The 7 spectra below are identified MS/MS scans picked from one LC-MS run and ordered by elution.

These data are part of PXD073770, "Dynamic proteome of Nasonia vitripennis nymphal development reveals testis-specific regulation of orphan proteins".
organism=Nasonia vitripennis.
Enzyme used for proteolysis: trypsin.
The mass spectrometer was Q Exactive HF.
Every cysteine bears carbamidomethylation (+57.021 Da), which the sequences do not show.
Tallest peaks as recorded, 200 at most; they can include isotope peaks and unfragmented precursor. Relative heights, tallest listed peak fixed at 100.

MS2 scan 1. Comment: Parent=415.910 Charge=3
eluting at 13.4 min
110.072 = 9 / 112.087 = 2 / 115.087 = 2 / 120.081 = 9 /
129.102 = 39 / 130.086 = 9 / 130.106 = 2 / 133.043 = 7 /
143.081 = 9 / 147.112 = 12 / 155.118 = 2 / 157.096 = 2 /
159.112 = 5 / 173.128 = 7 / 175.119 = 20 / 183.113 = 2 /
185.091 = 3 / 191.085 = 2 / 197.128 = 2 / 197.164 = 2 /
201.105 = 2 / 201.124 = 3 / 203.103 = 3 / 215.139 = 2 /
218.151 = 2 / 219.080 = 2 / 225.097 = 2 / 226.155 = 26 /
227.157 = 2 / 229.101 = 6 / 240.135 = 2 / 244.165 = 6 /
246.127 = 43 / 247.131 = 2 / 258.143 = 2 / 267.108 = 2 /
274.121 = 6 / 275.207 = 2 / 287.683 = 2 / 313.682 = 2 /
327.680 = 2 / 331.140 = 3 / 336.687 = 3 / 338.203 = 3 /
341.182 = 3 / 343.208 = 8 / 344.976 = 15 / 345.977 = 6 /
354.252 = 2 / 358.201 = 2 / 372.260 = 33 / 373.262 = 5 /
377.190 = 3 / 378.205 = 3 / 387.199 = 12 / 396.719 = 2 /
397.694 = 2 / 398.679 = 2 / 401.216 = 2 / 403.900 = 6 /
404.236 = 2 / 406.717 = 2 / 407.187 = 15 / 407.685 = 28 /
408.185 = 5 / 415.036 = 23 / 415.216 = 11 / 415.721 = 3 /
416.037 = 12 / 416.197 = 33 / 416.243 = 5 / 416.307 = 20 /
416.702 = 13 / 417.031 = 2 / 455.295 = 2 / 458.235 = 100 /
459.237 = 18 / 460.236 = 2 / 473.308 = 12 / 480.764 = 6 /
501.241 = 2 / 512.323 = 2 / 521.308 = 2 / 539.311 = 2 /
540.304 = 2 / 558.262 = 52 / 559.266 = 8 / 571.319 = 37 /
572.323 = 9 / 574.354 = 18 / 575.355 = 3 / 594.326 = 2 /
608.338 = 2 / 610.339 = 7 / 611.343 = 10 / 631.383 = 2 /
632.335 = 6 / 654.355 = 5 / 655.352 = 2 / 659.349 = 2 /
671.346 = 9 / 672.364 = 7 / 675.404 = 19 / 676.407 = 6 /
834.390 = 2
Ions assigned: 147.112 is y(1); 275.207 is y(2); 372.260 is y(3); 473.308 is y(4); 574.354 is y(5); 287.683 is y(5)^2; 675.404 is y(6); 338.203 is y(6)^2; 343.208 is b(3); 458.235 is b(4); 571.319 is b(5); 672.364 is b(6); 336.687 is b(6)^2; 129.102 is y(1)-H2O; 130.086 is y(1)-NH3; 354.252 is y(3)-H2O; 455.295 is y(4)-H2O; 654.355 is b(6)-H2O; 327.680 is b(6)-H2O^2; 378.205 is b(7)-H2O^2; 415.216 is internal-SVDI; 112.087 is immonium R-NH3; 130.106 is y(1)-H2O+i; 373.262 is y(3)+i; 459.237 is b(4)+i; 460.236 is b(4)+2i; 572.323 is b(5)+i; 575.355 is y(5)+i; 676.407 is y(6)+i
Top candidate: RSVDITTTPKK
Certainty: 99%
Mods: none | Theoretical neutral mass: 1244.7089 Da | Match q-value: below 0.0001 | Species: Nasonia vitripennis | Stretches of unproven order: R1-V3

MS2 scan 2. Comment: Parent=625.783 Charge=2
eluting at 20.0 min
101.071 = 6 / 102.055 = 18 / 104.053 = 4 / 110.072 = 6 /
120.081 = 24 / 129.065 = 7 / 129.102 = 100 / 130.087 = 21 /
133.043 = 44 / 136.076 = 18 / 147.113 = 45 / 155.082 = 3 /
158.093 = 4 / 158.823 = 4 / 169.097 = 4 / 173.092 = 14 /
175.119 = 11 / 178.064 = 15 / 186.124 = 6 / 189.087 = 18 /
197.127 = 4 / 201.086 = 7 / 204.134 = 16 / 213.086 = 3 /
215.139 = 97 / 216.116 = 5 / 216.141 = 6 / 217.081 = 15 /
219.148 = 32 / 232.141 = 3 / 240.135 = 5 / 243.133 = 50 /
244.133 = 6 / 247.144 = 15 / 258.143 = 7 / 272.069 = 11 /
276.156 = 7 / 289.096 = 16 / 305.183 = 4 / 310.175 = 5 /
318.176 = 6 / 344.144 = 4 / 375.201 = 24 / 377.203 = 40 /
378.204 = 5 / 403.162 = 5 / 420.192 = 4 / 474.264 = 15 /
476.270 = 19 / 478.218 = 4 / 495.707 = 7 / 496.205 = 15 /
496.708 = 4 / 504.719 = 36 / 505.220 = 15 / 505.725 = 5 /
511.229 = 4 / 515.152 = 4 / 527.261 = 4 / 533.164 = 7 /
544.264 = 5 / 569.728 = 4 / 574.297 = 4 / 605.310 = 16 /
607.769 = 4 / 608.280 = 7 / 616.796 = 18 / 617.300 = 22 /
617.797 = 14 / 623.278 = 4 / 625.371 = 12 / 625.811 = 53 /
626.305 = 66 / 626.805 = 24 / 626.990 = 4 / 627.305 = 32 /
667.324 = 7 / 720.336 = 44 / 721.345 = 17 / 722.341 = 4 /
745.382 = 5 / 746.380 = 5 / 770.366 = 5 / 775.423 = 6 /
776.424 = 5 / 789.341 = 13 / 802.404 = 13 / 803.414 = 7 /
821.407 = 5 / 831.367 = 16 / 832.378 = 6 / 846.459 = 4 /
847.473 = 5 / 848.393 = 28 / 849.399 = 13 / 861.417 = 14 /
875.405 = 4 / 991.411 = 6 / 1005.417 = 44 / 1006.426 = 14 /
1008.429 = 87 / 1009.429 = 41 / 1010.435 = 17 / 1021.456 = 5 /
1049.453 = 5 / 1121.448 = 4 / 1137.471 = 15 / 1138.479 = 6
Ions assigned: 147.113 is y(1); 276.156 is y(2); 377.203 is y(3); 476.270 is y(4); 605.310 is y(5); 720.336 is y(6); 848.393 is y(7); 1008.429 is y(8); 504.719 is y(8)^2; 1137.471 is y(9); 243.133 is b(2); 403.162 is b(3); 129.102 is y(1)-H2O; 130.087 is y(1)-NH3; 258.143 is y(2)-H2O; 831.367 is y(7)-NH3; 991.411 is y(8)-NH3; 495.707 is y(8)-H2O^2; 496.205 is y(8)-NH3^2; 215.139 is a(2); 289.096 is internal-CQ; 344.144 is internal-DEV; 533.164 is internal-ECQD; 101.071 is immonium Q; 102.055 is immonium E; 133.043 is immonium C(cam); 216.141 is a(2)+i; 378.204 is y(3)+i; 496.708 is y(8)-NH3^2+i; 505.220 is y(8)^2+i; 505.725 is y(8)^2+2i; 721.345 is y(6)+i; 832.378 is y(7)-NH3+i; 849.399 is y(7)+i; 1009.429 is y(8)+i; 1010.435 is y(8)+2i; 1138.479 is y(9)+i
Top candidate: LECQDEVTEK
Certainty: 99%
Mods: only the fixed ones | Theoretical neutral mass: 1249.5496 Da | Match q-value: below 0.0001 | Species: Nasonia vitripennis | Stretches of unproven order: none

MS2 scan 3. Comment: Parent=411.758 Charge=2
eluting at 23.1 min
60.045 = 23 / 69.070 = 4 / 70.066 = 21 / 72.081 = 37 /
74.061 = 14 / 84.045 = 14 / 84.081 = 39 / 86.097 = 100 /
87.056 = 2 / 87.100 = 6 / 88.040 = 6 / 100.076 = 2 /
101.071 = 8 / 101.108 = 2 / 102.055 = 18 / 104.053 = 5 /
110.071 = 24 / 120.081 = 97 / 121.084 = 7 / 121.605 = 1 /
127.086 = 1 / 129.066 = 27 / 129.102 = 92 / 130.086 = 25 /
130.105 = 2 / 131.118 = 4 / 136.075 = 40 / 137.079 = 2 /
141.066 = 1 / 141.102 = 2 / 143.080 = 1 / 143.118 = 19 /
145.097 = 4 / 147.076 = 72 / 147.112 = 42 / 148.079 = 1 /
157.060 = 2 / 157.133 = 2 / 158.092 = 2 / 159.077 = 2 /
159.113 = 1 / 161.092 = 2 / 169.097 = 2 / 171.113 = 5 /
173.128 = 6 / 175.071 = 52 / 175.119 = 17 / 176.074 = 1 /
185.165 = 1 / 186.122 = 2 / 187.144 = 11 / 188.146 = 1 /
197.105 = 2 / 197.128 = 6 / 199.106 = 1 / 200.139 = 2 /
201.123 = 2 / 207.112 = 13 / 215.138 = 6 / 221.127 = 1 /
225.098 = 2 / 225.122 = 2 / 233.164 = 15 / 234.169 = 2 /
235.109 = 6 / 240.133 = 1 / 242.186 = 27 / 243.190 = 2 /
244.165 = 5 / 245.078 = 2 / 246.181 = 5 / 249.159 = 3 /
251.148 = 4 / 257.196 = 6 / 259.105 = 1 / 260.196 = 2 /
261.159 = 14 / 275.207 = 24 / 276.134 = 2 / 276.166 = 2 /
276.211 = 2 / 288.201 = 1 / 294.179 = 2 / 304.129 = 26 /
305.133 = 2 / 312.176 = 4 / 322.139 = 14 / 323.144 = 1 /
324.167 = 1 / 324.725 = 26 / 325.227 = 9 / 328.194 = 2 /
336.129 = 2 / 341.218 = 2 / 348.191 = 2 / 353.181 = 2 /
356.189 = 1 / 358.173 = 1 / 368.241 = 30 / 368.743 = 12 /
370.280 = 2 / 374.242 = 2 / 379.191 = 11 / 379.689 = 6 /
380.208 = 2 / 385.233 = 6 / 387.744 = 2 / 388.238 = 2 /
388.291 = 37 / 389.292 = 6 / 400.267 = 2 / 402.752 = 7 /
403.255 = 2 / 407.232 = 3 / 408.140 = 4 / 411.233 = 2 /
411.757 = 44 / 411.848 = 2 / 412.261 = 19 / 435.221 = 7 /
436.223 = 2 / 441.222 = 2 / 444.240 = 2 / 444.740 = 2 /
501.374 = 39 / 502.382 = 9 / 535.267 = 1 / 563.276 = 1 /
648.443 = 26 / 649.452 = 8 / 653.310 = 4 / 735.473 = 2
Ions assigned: 147.112 is y(1); 275.207 is y(2); 388.291 is y(3); 501.374 is y(4); 648.443 is y(5); 324.725 is y(5)^2; 735.473 is y(6); 368.241 is y(6)^2; 175.071 is b(2); 322.139 is b(3); 435.221 is b(4); 129.102 is y(1)-H2O; 130.086 is y(1)-NH3; 257.196 is y(2)-H2O; 370.280 is y(3)-H2O; 157.060 is b(2)-H2O; 304.129 is b(3)-H2O; 60.045 is a(1); 147.076 is a(2); 402.752 is precursor-H2O^2; 411.757 is precursor^2; 207.112 is internal-SF-CO; 233.164 is internal-FI-CO; 235.109 is internal-SF; 242.186 is internal-LK; 261.159 is internal-FI; 348.191 is internal-SFI; 374.242 is internal-FIL; 84.081 is immonium K-NH3; 86.097 is immonium L/I; 101.108 is immonium K; 120.081 is immonium F; 87.100 is immonium L/I+i; 121.084 is immonium F+i; 130.105 is y(1)-H2O+i; 148.079 is a(2)+i; 176.074 is b(2)+i; 234.169 is internal-FI-CO+i; 243.190 is internal-LK+i; 276.211 is y(2)+i; 305.133 is b(3)-H2O+i; 323.144 is b(3)+i; 325.227 is y(5)^2+i; 368.743 is y(6)^2+i; 389.292 is y(3)+i; 403.255 is precursor-H2O^2+i; 412.261 is precursor^2+i; 436.223 is b(4)+i; 649.452 is y(5)+i
Top candidate: SSFILKK
Certainty: 99%
Mods: none | Theoretical neutral mass: 821.5011 Da | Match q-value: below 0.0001 | Stretches of unproven order: none

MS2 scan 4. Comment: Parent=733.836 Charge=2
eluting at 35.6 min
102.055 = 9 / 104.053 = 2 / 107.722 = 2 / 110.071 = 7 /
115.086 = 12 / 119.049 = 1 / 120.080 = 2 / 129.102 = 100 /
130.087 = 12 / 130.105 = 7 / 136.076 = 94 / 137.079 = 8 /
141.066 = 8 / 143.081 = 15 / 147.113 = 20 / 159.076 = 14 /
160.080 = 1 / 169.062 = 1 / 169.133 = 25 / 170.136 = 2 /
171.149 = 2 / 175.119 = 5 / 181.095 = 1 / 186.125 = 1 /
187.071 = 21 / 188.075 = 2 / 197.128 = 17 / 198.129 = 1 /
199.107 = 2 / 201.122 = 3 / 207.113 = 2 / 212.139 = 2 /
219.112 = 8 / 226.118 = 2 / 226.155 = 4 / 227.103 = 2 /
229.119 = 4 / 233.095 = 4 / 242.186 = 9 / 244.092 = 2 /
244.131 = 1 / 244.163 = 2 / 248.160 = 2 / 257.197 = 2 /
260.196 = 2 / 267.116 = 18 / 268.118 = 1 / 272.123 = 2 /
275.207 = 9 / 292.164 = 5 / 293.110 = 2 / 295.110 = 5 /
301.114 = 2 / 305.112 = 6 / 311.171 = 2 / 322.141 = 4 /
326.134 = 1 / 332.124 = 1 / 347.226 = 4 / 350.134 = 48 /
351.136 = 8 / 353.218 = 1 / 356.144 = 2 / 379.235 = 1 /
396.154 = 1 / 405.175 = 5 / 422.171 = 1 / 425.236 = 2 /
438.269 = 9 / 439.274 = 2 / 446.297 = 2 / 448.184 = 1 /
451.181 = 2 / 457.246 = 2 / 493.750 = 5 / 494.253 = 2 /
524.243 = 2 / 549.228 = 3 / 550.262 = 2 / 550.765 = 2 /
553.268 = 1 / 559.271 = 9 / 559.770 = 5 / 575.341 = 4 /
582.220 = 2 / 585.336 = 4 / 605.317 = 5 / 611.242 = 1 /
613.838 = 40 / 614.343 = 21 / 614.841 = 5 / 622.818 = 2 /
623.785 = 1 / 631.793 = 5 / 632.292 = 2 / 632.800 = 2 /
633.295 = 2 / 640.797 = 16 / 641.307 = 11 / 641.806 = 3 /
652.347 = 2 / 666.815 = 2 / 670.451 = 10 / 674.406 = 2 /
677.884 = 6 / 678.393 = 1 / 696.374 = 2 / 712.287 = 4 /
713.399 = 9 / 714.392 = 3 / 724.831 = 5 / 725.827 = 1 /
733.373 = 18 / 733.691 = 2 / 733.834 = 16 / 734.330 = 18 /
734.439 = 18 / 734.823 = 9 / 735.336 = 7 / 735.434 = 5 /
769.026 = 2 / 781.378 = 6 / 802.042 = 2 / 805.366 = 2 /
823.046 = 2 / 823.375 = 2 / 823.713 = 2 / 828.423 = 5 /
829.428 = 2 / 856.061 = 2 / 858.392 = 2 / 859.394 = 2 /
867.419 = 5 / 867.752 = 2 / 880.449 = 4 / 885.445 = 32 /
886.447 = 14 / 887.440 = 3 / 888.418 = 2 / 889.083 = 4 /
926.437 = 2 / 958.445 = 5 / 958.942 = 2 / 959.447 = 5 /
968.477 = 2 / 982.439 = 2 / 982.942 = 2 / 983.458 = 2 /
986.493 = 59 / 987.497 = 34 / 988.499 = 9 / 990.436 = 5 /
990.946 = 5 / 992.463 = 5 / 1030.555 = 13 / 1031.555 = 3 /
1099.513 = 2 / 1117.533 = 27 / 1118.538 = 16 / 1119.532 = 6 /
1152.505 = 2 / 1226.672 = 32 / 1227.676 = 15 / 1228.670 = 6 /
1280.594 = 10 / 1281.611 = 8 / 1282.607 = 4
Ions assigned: 147.113 is y(1); 275.207 is y(2); 438.269 is y(3); 585.336 is y(4); 713.399 is y(5); 828.423 is y(6); 885.445 is y(7); 986.493 is y(8); 493.750 is y(8)^2; 1117.533 is y(9); 559.271 is y(9)^2; 1280.594 is y(10); 640.797 is y(10)^2; 187.071 is b(2); 350.134 is b(3); 582.220 is b(5); 129.102 is y(1)-H2O; 130.087 is y(1)-NH3; 257.197 is y(2)-H2O; 696.374 is y(5)-NH3; 968.477 is y(8)-H2O; 1099.513 is y(9)-H2O; 550.262 is y(9)-H2O^2; 631.793 is y(10)-H2O^2; 169.062 is b(2)-H2O; 332.124 is b(3)-H2O; 159.076 is a(2); 322.141 is a(3); 724.831 is precursor-H2O^2; 733.834 is precursor^2; 233.095 is internal-MT; 244.092 is internal-DQ; 267.116 is internal-YM-CO; 292.164 is internal-YK; 293.110 is internal-EY; 295.110 is internal-YM; 301.114 is internal-GDQ; 448.184 is internal-GDQF; 102.055 is immonium E; 104.053 is immonium M; 120.080 is immonium F; 136.076 is immonium Y; 130.105 is y(1)-H2O+i; 137.079 is immonium Y+i; 160.080 is a(2)+i; 188.075 is b(2)+i; 268.118 is internal-YM-CO+i; 351.136 is b(3)+i; 439.274 is y(3)+i; 494.253 is y(8)^2+i; 550.765 is y(9)-H2O^2+i; 559.770 is y(9)^2+i; 632.292 is y(10)-H2O^2+i; 734.330 is precursor^2+i; 829.428 is y(6)+i; 886.447 is y(7)+i; 987.497 is y(8)+i; 988.499 is y(8)+2i; 1118.538 is y(9)+i; 1119.532 is y(9)+2i
Top candidate: GEYMTGDQFYKK
Certainty: 99%
Mods: none | Theoretical neutral mass: 1465.6548 Da | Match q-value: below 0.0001 | Stretches of unproven order: G1-E2

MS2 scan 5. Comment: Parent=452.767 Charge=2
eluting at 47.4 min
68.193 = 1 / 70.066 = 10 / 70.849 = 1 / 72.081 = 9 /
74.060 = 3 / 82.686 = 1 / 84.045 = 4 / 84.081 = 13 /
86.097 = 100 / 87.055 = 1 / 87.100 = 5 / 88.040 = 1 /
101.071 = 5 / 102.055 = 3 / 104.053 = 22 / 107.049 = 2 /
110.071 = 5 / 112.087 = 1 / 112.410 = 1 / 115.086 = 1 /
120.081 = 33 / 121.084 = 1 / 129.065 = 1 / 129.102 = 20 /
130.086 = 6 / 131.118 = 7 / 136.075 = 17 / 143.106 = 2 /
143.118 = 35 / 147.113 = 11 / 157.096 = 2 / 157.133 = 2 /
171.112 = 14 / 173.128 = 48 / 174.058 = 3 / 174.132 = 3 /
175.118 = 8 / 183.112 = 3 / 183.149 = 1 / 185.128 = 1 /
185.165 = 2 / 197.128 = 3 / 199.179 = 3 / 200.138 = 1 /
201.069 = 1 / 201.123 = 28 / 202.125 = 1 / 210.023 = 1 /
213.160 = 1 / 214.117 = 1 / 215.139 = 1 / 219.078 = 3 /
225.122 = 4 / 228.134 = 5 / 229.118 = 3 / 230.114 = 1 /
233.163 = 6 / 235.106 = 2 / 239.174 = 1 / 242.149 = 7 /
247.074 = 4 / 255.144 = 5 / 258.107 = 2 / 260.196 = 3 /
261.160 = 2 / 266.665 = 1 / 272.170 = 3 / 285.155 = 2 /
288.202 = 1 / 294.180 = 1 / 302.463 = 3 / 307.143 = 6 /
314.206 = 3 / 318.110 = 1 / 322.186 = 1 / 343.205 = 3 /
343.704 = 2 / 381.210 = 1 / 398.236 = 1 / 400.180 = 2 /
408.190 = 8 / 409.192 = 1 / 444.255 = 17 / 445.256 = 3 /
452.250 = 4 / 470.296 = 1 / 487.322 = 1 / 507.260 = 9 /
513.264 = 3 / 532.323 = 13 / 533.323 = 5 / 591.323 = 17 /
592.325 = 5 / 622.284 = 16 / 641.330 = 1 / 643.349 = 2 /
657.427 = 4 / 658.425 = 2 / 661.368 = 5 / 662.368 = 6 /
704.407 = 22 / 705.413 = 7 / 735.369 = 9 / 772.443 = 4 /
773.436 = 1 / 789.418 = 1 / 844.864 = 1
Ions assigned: 175.118 is y(1); 272.170 is y(2); 343.205 is y(3); 444.255 is y(4); 591.323 is y(5); 704.407 is y(6); 201.123 is b(2); 314.206 is b(3); 255.144 is y(2)-NH3; 214.117 is y(4)-NH3^2; 183.112 is b(2)-H2O; 74.060 is a(1); 173.128 is a(2); 185.165 is internal-VL-CO; 213.160 is internal-VL; 233.163 is internal-LF-CO; 261.160 is internal-LF; 70.066 is immonium P; 72.081 is immonium V; 86.097 is immonium L/I; 112.087 is immonium R-NH3; 120.081 is immonium F; 87.100 is immonium L/I+i; 121.084 is immonium F+i; 174.132 is a(2)+i; 202.125 is b(2)+i; 445.256 is y(4)+i; 592.325 is y(5)+i; 705.413 is y(6)+i
Top candidate: TVLFTAPR
Certainty: 99%
Mods: none | Theoretical neutral mass: 903.5178 Da | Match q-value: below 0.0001 | Species: Nasonia vitripennis | Stretches of unproven order: T1-V2
Further peaks fit a co-eluting peptide: GLLDVTCK/2 at m/z 453.24, with 147.113 is y(1); 171.112 is b(2); 307.143 is y(2); 408.190 is y(3); 507.260 is y(4); 622.284 is y(5); 735.369 is y(6)

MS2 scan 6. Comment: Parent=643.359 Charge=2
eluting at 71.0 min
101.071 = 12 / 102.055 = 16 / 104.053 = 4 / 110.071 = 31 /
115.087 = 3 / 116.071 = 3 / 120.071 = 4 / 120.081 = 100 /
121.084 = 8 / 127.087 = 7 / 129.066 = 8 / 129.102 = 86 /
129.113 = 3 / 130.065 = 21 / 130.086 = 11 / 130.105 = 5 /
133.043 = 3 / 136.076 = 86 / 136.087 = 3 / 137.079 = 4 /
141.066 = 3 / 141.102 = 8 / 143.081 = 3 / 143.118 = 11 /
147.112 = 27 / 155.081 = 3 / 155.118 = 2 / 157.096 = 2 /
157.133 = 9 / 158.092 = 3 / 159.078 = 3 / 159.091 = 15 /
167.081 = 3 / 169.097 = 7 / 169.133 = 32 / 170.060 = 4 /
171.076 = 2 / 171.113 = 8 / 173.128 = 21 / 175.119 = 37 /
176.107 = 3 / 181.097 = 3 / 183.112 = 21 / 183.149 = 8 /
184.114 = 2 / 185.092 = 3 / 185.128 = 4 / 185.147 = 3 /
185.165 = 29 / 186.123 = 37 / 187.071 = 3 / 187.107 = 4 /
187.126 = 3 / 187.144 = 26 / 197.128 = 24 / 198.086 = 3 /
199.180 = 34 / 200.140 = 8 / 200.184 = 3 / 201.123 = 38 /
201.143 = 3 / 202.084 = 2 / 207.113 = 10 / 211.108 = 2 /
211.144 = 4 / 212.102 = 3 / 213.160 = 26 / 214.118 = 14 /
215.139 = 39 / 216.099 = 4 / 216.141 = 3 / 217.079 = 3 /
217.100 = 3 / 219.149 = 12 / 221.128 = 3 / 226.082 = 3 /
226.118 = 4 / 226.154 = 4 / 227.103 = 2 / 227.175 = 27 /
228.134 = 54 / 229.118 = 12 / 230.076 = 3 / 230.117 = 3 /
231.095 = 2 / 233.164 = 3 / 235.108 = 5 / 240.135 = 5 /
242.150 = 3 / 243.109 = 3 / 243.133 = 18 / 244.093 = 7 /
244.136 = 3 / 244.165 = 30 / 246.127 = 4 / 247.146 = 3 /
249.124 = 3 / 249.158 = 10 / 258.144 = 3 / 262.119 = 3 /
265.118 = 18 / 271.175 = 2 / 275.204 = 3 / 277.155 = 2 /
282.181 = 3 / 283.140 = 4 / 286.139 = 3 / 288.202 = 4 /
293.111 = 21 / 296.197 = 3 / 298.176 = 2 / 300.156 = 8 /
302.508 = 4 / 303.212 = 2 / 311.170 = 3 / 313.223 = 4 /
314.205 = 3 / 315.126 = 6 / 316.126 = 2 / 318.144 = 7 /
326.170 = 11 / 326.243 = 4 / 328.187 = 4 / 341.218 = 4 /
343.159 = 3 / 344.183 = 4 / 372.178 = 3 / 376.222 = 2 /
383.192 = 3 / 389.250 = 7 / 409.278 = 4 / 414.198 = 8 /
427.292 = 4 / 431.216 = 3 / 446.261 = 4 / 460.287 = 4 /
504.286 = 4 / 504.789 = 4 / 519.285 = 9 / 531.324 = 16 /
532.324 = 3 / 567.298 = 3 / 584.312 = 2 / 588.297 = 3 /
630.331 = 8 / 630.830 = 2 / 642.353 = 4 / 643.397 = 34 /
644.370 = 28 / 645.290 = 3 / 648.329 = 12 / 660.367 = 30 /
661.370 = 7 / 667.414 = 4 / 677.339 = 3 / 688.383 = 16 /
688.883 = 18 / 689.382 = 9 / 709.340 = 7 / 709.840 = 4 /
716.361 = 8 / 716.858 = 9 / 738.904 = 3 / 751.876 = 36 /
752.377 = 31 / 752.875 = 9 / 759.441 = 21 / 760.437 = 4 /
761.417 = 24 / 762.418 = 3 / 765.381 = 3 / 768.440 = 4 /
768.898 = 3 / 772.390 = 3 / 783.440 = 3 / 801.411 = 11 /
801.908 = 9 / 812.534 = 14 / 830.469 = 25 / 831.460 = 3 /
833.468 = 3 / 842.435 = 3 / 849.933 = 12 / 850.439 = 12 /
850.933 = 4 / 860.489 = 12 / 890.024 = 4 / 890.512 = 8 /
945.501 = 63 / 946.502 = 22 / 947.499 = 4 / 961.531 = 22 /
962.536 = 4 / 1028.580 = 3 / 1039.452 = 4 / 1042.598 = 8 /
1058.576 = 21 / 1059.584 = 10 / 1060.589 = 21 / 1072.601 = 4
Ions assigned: 175.119 is y(1); 288.202 is y(2); 389.250 is y(3); 460.287 is y(4); 531.324 is y(5); 660.367 is y(6); 759.441 is y(7); 830.469 is y(8); 945.501 is y(9); 1058.576 is y(10); 129.066 is b(2); 228.134 is b(3); 341.218 is b(4); 158.092 is y(1)-NH3; 271.175 is y(2)-NH3; 101.071 is a(2); 200.140 is a(3); 313.223 is a(4); 102.055 is immonium E; 129.113 is immonium R; 532.324 is y(5)+i; 661.370 is y(6)+i; 946.502 is y(9)+i; 947.499 is y(9)+2i; 1059.584 is y(10)+i
Top candidate: GAVIDAVEAATLR
Certainty: 99%
Mods: none | Theoretical neutral mass: 1284.7038 Da | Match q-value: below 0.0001 | Species: Nasonia vitripennis | Stretches of unproven order: G1-A2

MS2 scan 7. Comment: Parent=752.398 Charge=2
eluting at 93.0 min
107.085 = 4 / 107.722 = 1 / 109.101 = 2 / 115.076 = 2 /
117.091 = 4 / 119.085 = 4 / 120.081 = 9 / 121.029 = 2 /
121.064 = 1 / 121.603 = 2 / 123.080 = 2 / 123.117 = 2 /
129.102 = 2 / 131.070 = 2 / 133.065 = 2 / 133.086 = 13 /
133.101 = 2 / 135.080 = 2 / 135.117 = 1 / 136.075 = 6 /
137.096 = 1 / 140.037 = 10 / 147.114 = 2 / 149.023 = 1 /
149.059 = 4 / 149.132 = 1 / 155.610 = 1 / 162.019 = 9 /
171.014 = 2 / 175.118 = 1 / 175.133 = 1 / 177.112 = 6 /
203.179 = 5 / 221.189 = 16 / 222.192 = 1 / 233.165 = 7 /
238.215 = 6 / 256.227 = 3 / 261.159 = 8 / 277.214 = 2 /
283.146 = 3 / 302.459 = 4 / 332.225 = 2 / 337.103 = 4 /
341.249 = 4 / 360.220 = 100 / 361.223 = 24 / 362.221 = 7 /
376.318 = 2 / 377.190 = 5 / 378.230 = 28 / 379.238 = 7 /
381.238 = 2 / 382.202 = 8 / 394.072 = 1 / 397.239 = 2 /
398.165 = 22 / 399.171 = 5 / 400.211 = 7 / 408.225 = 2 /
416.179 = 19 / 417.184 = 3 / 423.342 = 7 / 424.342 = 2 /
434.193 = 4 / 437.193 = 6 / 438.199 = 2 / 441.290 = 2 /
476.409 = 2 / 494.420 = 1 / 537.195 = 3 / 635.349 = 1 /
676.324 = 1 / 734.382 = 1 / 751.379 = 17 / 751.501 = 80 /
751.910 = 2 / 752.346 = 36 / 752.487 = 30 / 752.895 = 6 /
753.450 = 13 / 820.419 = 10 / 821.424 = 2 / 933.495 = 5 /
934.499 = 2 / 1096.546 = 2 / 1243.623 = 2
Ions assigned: 147.114 is y(1); 382.202 is y(6)^2; 820.419 is y(7); 933.495 is y(8); 1096.546 is y(9); 1243.623 is y(10); 261.159 is b(2); 408.225 is b(3); 129.102 is y(1)-H2O; 233.165 is a(2); 120.081 is immonium F; 136.075 is immonium Y; 821.424 is y(7)+i; 934.499 is y(8)+i
Top candidate: LFFYLGPYQEVK
Certainty: 90%
Mods: none | Theoretical neutral mass: 1502.7810 Da | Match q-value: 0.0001 | Stretches of unproven order: L1-F2, P7-V11